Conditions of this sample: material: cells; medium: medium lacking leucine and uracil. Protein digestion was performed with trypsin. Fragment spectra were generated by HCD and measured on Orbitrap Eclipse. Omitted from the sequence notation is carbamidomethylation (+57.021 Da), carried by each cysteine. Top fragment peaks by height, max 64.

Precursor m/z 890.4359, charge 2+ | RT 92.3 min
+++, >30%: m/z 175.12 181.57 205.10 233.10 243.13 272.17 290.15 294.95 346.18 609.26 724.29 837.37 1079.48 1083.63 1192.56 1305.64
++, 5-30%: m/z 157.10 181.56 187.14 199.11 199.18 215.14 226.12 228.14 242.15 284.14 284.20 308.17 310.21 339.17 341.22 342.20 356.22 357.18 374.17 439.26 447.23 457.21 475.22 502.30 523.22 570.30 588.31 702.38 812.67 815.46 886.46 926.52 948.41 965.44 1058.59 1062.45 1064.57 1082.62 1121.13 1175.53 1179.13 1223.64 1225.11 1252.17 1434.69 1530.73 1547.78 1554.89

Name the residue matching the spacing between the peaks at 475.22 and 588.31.
The gap is 113.09, which matches leucine or isoleucine (L/I), residue mass 113.08.

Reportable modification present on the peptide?
No, none to report.

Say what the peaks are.
y1 175.12
a2 205.10
internal LE-28 215.14
internal LN 228.14
b2 233.10
internal QL 242.15
internal LE 243.13
y2 290.15
internal LLN 341.22
b3 346.18
internal LEL 356.22
internal QLD 357.18
internal MLE 374.17
a4 447.23
b4-18 457.21
b4 475.22
b5-18 570.30
b5 588.31
y5 609.26
y6 724.29
y7 837.37
y8-17 948.41
y8 965.44
y9-17 1062.45
y9 1079.48
y10-17 1175.53
y10 1192.56
y11 1305.64
y12 1434.69
y13-17 1530.73
y13 1547.78

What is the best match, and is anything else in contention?
TMLELLNQLDGFDDR, probability 0.99